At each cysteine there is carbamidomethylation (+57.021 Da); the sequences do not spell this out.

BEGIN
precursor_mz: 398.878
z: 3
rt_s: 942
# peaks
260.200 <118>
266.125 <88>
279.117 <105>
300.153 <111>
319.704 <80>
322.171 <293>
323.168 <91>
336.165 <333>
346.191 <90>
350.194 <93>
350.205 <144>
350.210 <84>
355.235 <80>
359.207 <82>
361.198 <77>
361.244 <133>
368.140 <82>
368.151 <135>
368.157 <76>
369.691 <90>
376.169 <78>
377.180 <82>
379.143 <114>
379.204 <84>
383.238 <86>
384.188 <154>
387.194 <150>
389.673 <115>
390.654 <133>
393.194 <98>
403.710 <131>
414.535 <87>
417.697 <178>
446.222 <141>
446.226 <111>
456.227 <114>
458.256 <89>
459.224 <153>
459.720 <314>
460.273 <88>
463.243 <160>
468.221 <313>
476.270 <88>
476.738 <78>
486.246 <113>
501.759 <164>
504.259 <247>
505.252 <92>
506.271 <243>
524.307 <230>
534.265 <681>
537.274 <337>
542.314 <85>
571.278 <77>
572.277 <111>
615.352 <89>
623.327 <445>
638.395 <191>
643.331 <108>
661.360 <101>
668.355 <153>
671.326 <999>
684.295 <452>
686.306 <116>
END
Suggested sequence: TREFHYTIK
How sure: high
Other contenders: none found
Mods: none | Explained intensity: 35% | Backbone bonds with an ion: 5 of 8 | Observed mass: 1193.612 Da
Fragment matches:
y2	260.200
y3	361.244
y4	524.307
y5	661.360
b3	387.194
b4	534.265
b5	671.326
b5++	336.165
b6++	417.697
b7++	468.221
a3	359.207
a4	506.271
a5	643.331

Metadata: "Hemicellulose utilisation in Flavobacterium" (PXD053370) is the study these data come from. In terms of species, the sample is from Flavobacterium sp. F52. Sample conditions: strain: DSM2064 (UW101); material: whole cells; medium: minimal A medium with xyloglucan. Protein digestion was performed with trypsin. Acquired on Orbitrap Fusion.